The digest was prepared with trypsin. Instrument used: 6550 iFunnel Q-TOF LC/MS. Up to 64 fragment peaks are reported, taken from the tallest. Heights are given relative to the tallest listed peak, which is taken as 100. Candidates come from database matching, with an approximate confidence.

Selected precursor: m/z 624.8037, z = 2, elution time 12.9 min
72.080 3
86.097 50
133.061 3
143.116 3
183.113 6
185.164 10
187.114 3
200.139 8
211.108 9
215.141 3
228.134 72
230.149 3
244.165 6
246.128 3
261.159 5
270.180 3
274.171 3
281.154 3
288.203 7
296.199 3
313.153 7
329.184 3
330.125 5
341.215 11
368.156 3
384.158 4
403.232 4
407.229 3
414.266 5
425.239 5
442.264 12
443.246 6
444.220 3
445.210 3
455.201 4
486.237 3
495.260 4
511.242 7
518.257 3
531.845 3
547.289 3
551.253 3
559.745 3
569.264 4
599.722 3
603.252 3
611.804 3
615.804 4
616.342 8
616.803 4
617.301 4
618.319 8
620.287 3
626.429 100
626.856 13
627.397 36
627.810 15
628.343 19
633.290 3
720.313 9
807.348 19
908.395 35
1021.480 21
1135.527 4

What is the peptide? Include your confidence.
INITSSDDDLR
Assignment confidence: 99%

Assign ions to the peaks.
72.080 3 none
86.097 50 L/I immonium
133.061 3 none
143.116 3 none
183.113 6 none
185.164 10 none
187.114 3 none
200.139 8 a2
211.108 9 b2-17
215.141 3 internal IT
228.134 72 b2
230.149 3 none
244.165 6 none
246.128 3 none
261.159 5 none
270.180 3 none
274.171 3 none
281.154 3 none
288.203 7 y2
296.199 3 none
313.153 7 none
329.184 3 internal NIT
330.125 5 none
341.215 11 b3
368.156 3 none
384.158 4 none
403.232 4 y3
407.229 3 none
414.266 5 none
425.239 5 b4-17
442.264 12 b4
443.246 6 none
444.220 3 none
445.210 3 none
455.201 4 none
486.237 3 none
495.260 4 none
511.242 7 y9^2
518.257 3 y4
531.845 3 none
547.289 3 none
551.253 3 none
559.745 3 y10-17^2
569.264 4 none
599.722 3 none
603.252 3 none
611.804 3 none
615.804 4 precursor-18^2
616.342 8 none
616.803 4 none
617.301 4 none
618.319 8 none
620.287 3 none
626.429 100 none
626.856 13 none
627.397 36 none
627.810 15 none
628.343 19 none
633.290 3 y5
720.313 9 y6
807.348 19 y7
908.395 35 y8
1021.480 21 y9
1135.527 4 y10

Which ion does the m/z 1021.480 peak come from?
m/z 1021.480 is assigned as y9, that is, the last 9 residues (ITSSDDDLR), charge 1+.

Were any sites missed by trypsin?
None.